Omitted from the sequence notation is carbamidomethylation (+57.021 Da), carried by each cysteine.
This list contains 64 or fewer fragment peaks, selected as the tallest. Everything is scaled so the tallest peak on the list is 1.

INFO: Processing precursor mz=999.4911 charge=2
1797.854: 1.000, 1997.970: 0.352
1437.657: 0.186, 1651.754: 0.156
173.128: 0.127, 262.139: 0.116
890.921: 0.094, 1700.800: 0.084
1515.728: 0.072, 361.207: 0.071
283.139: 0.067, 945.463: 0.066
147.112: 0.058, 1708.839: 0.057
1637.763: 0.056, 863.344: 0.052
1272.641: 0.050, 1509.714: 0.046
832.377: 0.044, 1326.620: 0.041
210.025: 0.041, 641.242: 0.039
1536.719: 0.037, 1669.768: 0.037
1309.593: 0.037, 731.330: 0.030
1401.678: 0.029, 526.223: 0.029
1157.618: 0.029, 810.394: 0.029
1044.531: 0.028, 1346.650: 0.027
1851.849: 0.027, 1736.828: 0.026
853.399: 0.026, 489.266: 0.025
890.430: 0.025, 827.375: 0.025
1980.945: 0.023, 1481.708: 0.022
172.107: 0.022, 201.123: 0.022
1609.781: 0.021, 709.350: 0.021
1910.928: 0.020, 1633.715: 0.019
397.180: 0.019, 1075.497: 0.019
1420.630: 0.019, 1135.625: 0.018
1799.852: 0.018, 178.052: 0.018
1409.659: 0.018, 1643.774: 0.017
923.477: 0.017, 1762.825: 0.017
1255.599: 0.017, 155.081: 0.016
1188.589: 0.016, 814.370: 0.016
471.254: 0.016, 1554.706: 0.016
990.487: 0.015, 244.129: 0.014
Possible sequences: {"SLPGQNEDLVLTGYQVDK + a sodium ion in place of a proton (+21.982 Da) (site open)": "90%"}
Protein: Cystatin-A (CSTA, P01040) | Neutral mass: 1996.968 Da
Assignments: [(1797.854, "y(16)"), (1997.970, "precursor"), (173.128, "a(2)"), (262.139, "y(2)"), (890.921, "y(16)-NH3 2+"), (1700.800, "y(15)"), (1515.728, "y(13)"), (361.207, "y(3)"), (283.139, "internal PGQ"), (147.112, "y(1)"), (1708.839, "a(16)"), (1637.763, "b(15)"), (863.344, "b(8)"), (1272.641, "y(11)"), (1509.714, "b(14)"), (1401.678, "y(12)"), (526.223, "internal PGQNE"), (810.394, "y(7)"), (1346.650, "b(13)"), (1851.849, "b(17)"), (1736.828, "b(16)"), (489.266, "y(4)"), (890.430, "y(16)-H2O 2+"), (1481.708, "a(14)"), (201.123, "b(2)"), (1609.781, "a(15)"), (709.350, "y(6)"), (1910.928, "y(17)"), (397.180, "internal PGQN"), (1075.497, "b(10)"), (1135.625, "y(10)"), (1643.774, "y(14)"), (923.477, "y(8)"), (1255.599, "y(11)-NH3"), (155.081, "internal PG"), (1188.589, "b(11)"), (471.254, "y(4)-H2O"), (990.487, "precursor-H2O 2+"), (244.129, "y(2)-H2O")]

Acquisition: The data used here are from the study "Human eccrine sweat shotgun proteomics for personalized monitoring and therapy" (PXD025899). Sample organism: Homo sapiens. Digestion enzyme: trypsin. MS used: Q Exactive Plus. Charge deconvolution was applied to those fragments whose charge was readable.